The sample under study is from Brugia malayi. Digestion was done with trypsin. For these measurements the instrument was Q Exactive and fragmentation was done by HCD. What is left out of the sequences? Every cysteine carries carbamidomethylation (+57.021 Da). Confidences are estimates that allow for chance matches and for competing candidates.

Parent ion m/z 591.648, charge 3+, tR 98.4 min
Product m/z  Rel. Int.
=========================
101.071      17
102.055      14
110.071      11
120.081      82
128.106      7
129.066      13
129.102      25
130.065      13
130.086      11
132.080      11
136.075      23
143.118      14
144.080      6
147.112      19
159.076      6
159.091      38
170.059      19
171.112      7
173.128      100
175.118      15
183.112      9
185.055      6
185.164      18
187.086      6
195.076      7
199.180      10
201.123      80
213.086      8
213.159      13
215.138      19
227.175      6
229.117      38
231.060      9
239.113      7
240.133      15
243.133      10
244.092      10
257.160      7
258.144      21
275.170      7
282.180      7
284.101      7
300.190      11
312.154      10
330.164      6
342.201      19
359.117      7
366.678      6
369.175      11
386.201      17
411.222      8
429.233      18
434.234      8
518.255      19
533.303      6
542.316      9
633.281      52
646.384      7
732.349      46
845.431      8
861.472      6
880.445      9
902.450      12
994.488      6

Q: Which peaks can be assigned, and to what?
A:
147.112 → y1 +K
275.170 → y2 +Q
518.255 → y4 +DQ
633.281 → y5 +D
732.349 → y6 +V
366.678 → y6^2
845.431 → y7 +L
902.450 → y8 +G
201.123 → b2 +SL
300.190 → b3 +V
429.233 → b4 +E
542.316 → b5 +I
129.102 → y1-18
130.086 → y1-17
257.160 → y2-18
258.144 → y2-17
386.201 → y3-17
183.112 → b2-18
282.180 → b3-18
411.222 → b4-18
173.128 → a2
143.118 → GL-28 internal
159.076 → TG internal
171.112 → GL internal
185.164 → LV-28 internal
213.159 → LV internal
215.138 → EI-28 internal
229.117 → VE internal
231.060 → DD internal
243.133 → EI internal
244.092 → DQ internal
312.154 → VET-18 internal
330.164 → VET internal
342.201 → LVE internal
359.117 → DDQ internal
101.071 → imm(Q)
102.055 → imm(E)

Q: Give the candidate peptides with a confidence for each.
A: SLVEIVETGLVDDQQK (prob. 99%)

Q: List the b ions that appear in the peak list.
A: b2, b3, b4 and b5.